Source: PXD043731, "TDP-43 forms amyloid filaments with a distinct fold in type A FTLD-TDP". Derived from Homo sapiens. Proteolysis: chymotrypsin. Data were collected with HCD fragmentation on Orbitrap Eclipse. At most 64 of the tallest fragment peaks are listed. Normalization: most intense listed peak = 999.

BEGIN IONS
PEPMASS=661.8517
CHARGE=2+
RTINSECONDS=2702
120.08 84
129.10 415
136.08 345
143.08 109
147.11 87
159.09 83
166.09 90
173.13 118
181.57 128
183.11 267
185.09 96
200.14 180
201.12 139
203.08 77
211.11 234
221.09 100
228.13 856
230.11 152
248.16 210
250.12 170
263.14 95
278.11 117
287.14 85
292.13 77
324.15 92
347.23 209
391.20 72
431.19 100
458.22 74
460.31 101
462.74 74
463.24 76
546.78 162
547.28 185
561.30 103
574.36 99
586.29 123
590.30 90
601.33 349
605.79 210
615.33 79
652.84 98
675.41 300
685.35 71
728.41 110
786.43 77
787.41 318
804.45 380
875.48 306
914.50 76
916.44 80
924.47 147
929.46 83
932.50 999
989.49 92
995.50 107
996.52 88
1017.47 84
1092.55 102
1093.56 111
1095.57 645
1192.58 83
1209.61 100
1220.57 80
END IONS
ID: LNYGAETNIVTK
How sure: very strong
Modifications: none; Calculated monoisotopic mass: 1321.6878 Da; Explained intensity: 62%; Backbone bonds with an ion: 11 of 11; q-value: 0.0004
Interpreted peaks: 129.10 = y1-H2O; 136.08 = Imm-Y; 147.11 = y1; 173.13 = internal-VT-CO; 183.11 = internal-VT-H2O; 200.14 = a2; 201.12 = internal-VT; 211.11 = b2-NH3; 221.09 = internal-YG; 228.13 = b2; 248.16 = y2; 250.12 = internal-NY-CO; 278.11 = internal-NY; 292.13 = internal-YGA; 347.23 = y3; 391.20 = b3; 431.19 = b4-NH3; 460.31 = y4; 574.36 = y5; 675.41 = y6; 786.43 = y7-H2O; 804.45 = y7; 875.48 = y8; 914.50 = y9-H2O; 932.50 = y9; 1095.57 = y10; 1192.58 = y11-NH3; 1209.61 = y11